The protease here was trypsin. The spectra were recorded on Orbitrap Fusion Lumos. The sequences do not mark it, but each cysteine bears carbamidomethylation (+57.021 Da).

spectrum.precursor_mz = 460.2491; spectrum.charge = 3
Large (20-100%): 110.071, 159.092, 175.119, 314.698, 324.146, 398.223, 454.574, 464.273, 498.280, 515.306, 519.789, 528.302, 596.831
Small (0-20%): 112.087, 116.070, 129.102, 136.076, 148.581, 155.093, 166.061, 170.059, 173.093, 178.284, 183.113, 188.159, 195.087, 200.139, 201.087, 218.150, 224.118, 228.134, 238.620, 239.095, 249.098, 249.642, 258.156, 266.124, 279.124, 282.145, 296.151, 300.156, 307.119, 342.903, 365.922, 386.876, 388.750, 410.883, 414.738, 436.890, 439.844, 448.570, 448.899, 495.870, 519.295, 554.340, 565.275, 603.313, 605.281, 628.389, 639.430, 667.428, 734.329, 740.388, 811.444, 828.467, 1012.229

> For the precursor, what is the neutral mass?
Mass (neutral) 1377.725 Da, computed as (m/z − 1.00728) × 3.

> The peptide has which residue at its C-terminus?
R = arginine.

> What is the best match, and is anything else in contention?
{"WHQVAELPSRR": 0.99}

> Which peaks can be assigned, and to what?
110.071 immonium H, 112.087 immonium R-NH3, 159.092 immonium W, 173.093 AE-CO internal, 175.119 y1, 200.139 QV-CO internal, 201.087 AE internal, 228.134 QV internal, 249.642 y4-NH3^2, 258.156 y4^2, 266.124 HQ internal, 282.145 VAE-H2O internal, 296.151 a2, 300.156 VAE internal, 314.698 y5^2, 324.146 b2, 398.223 y10^3, 414.738 y7^2, 454.574 prec-NH3^3, 464.273 y8^2, 498.280 y4-NH3, 515.306 y4, 519.295 y9-H2O^2, 519.789 y9-NH3^2, 528.302 y9^2, 596.831 y10^2, 605.281 b5-NH3, 628.389 y5, 734.329 b6-NH3, 811.444 y7-NH3, 828.467 y7